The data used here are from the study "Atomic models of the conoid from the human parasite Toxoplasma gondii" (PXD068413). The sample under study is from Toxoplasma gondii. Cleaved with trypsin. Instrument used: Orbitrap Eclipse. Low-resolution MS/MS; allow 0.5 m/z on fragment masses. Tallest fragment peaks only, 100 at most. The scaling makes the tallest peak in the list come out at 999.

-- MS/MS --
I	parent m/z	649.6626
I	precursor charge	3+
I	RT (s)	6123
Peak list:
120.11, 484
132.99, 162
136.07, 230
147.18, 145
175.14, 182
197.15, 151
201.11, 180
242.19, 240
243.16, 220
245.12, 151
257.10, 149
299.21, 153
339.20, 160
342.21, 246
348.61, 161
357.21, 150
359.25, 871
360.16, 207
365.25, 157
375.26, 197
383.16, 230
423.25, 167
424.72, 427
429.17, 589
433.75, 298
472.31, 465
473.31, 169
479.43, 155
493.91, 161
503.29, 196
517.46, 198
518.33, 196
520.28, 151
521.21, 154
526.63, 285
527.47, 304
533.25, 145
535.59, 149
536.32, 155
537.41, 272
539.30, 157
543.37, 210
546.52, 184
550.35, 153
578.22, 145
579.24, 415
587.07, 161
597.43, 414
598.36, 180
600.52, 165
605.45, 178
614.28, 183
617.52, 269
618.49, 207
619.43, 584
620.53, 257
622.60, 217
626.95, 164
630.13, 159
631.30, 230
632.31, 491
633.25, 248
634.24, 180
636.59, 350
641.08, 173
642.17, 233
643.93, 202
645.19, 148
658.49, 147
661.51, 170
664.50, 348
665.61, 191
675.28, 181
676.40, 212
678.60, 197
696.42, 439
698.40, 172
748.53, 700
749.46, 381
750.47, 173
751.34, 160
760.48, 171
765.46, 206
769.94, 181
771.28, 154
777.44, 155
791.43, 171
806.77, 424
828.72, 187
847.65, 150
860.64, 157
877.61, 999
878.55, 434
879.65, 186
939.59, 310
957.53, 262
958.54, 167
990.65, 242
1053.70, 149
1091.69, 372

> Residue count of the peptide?
Length: 17 residues.

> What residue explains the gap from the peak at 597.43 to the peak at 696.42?
gap=98.99; residue=valine (V); residue mass=99.07

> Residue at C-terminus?
Arginine, i.e. R.

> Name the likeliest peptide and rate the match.
M(+15.99)PALPAVC(+57.02)TLEEFLPSR
Confidence: 98%

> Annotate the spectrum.
877.61,y_7+
359.25,y_3+
748.53,y_6+
429.17,b_8++ or b_4+
619.43,y_5+
120.11,imm(F)
472.31,y_4+
696.42,b_7+
878.55,y_7+ isotope
597.43,b_6+
749.46,y_6+ isotope
1091.69,y_9+
957.53,b_9+
620.53,y_5+ isotope
342.21,y_3-NH3+
990.65,y_8+
360.16,y_3+ isotope
546.52,y_9++
175.14,y_1+
598.36,b_6+ isotope
473.31,y_4+ isotope
958.54,b_9+ isotope
600.52,b_11++
479.43,b_9++
245.12,b_2+

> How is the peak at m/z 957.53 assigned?
m/z 957.53 is identified as b_9+, representing the first 9 residues (MPALPAVCT), charge 1+.

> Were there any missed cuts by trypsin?
None.